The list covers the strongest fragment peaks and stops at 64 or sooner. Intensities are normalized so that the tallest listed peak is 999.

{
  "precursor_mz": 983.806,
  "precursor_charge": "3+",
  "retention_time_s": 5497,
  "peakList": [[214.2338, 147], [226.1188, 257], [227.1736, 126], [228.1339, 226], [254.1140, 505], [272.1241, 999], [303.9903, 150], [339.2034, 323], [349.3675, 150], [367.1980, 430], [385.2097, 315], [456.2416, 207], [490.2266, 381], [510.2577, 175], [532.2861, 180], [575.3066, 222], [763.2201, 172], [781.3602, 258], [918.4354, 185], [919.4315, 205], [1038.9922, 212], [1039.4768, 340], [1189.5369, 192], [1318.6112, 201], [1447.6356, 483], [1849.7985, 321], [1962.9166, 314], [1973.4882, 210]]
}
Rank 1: [Delta:H(2)C(2)]-SGTIFDNIIITDSVEEAEAHAAETFDK
Est. probability: 0.40
Also possible: anything else [0.60]
Precursor neutral mass: 2948.396 Da
What each peak is: 272.1241: b3; 254.1140: b3-H2O; 1447.6356: y13; 367.1980: b4-H2O; 1849.7985: y17; 385.2097: b4; 1962.9166: y18; 781.3602: y7; 228.1339: int(NI); 919.4315: y8 M+1; 1318.6112: y12; 1189.5369: y11; 918.4354: y8; 532.2861: b5; 510.2577: y4

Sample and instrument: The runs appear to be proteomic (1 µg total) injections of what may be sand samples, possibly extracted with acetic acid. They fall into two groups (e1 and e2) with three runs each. The proteins had been digested by trypsin. These are HCD spectra.